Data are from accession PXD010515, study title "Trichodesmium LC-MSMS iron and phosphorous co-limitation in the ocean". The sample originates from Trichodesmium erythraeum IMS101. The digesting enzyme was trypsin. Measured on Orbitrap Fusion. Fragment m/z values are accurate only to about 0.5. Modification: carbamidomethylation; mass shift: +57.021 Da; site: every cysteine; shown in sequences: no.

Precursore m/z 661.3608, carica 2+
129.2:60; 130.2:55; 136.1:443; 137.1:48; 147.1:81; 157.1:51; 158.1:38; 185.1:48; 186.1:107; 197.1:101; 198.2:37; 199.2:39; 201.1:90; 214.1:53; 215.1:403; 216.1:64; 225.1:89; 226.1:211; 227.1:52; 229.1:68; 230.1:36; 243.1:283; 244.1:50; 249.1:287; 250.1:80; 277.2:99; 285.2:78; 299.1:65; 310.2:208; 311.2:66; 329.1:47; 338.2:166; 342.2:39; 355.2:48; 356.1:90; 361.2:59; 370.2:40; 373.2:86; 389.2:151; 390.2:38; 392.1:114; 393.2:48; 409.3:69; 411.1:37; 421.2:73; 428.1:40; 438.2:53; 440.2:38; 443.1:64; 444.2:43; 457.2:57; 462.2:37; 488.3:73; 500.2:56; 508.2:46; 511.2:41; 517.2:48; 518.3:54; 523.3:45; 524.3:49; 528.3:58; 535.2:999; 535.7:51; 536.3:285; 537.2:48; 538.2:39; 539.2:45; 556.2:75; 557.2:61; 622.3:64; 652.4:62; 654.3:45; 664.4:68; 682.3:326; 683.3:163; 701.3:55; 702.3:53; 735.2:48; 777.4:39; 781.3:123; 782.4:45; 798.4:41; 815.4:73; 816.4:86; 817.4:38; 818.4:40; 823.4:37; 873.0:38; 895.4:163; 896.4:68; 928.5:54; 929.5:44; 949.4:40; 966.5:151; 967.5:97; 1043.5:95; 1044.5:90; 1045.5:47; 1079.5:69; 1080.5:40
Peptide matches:
  ELLANVFPQYK [99%]
Theoretical neutral mass: 1320.7078 Da
Explained intensity: 48%
Cleavages seen: 9 of 10
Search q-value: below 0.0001
Protein: Lysozyme (Tery_4180, Q10X39)
Protein positions: 122-132
Organism: Trichodesmium erythraeum
Observed mass: 1320.707 Da
Order taken from the database: E1-L2
Peak annotations: y(4) 535.2, Y immonium 136.1, a(2) 215.1, y(5) 682.3, b(2) 243.1, y(2) 310.2, b(3)-H2O 338.2, y(7) 895.4, y(5) iso1 683.3, y(8) 966.5, y(6) 781.3, y(8) iso1 967.5, b(3) 356.1, b(2)-H2O 225.1, y(1) 147.1, y(3)-NH3 421.2, b(4)-H2O 409.3, y(9) 1079.5, y(7) iso1 896.4, b(6)-H2O 622.3, y(3) 438.2, b(5)-NH3 524.3, y(4)-H2O 517.2, y(6) iso1 782.4, b(5)-H2O 523.3, y(8)-NH3 949.4, y(9) iso1 1080.5